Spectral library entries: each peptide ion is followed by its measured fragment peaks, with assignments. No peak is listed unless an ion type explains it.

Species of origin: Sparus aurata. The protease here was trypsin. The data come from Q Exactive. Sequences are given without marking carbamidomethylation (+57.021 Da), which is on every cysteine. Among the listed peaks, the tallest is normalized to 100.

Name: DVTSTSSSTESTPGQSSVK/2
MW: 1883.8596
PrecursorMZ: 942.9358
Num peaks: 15
187.108 32 a2
215.103 22 b2
316.150 12 b3
385.172 13 b4-H2O
403.181 9 b4
420.245 9 y4
702.377 100 y7
803.423 26 y8
890.464 18 y9
1019.500 11 y10
1120.545 20 y11
1207.583 21 y12
1294.614 19 y13
1295.616 22 y13 isotope
1381.649 16 y14
Confidence: 0.99